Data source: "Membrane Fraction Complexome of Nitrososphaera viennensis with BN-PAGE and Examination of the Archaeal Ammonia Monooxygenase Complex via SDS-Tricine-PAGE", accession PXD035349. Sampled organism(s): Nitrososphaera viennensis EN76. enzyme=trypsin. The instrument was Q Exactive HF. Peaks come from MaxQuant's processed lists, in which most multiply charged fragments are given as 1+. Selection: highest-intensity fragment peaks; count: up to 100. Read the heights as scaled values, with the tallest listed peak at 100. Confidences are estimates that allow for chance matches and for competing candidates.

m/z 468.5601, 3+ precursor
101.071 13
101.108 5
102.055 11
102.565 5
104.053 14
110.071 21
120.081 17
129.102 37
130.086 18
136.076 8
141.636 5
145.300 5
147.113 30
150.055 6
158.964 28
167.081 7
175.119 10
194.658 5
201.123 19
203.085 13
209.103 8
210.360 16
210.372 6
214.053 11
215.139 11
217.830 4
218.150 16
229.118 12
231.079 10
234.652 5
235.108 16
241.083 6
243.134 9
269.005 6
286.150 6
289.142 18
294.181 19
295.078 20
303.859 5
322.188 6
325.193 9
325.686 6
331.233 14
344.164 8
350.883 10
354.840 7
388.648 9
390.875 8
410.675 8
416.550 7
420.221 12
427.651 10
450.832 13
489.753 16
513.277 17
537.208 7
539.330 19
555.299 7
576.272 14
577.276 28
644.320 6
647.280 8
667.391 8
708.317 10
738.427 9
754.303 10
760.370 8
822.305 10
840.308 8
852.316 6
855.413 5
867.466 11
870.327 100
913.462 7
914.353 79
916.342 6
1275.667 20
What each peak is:
y1 +K: 147.113
y2 +A: 218.150
y3 +I: 331.233
y4(2+) +H: 234.652
y5 +A: 539.330
y6 +Q: 667.391
y7 +A: 738.427
y8 +E: 867.466
y10(2+) +IE: 555.299
b2 +M[Oxidation]M[Oxidation]: 295.078
b4 +IE: 537.208
y1-H2O: 129.102
y1-NH3: 130.086
y2-NH3: 201.123
y6-NH3(2+): 325.686
y9-H2O(2+): 489.753
b2-CH4SO: 231.079
b3-CH4SO: 344.164
internal-AHI: 322.188
immonium Q: 101.071
immonium K: 101.108
immonium E: 102.055
immonium M: 104.053
immonium H: 110.071
Rank 1: M[Oxidation]M[Oxidation]IEEAQAHIAK [0.99]
Calculated monoisotopic mass: 1402.6585 Da
Precursor error: -0.0 ppm
Matched intensity: 32%
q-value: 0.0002
Order not fixed by the main ion series: I3-E4